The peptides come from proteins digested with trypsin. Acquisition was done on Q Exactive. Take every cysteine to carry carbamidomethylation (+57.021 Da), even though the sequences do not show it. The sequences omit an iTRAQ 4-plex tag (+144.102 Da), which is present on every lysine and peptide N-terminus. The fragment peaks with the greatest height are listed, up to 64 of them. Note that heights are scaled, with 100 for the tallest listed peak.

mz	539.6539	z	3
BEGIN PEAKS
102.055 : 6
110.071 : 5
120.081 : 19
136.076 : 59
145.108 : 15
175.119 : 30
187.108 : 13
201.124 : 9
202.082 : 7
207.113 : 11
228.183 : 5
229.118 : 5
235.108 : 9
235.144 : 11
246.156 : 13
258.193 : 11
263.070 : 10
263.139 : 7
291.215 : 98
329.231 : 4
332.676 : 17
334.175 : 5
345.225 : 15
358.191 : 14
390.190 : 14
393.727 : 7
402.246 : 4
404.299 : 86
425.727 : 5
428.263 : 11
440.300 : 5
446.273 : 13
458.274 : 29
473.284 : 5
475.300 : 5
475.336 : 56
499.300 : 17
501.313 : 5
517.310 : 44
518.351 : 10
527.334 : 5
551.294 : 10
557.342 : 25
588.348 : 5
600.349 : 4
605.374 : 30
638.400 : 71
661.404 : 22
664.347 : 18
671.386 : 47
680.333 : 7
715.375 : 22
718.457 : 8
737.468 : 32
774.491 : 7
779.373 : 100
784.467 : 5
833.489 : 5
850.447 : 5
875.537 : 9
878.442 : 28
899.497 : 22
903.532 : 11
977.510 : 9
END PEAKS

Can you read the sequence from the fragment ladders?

The uncharged mass of the precursor at m/z 539.6539 (3+) is 1615.940 Da.

y series from the C-terminal end, starting value H2O + H+ (19.018):
y1 291.215: +272.197 = K(+144.10)
y2 404.299: +113.084 = L/I
y4 605.374: +201.075 = a mass that would fit N + S
y5 718.457: +113.083 = L/I
y6 833.489: +115.032 = D
Last y ion to MH+: 783.46 = an unresolved gap

b series | from N-terminus | start H+ (1.007):
b1 258.193: +257.186 = L/I with the terminal +144.10
b2 329.231: +71.038 = A
b3 458.274: +129.043 = E
b4 557.342: +99.068 = V
b5 671.386: +114.044 = N
b6 784.467: +113.081 = L/I
b7 899.497: +115.030 = D

What the steps support is LAEVNLDL[gap 201.075]LK; they leave the rest open. L = Leu or Ile.

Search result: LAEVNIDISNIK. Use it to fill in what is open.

The gap of 201.075 is SN, calculated 201.075.
The peptide's calculated mass is 1615.939 Da.

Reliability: secure
Peak annotations: 291.215: y1; 404.299: y2; 671.386: b5; 605.374: y4; 458.274: b3; 557.342: b4; 899.497: b7; 145.108: whole tag; 258.193: b1; 718.457: y5; 102.055: Imm-E; 833.489: y6; 588.348: y4-NH3; 784.467: b6; 501.313: y3-NH3; 329.231: b2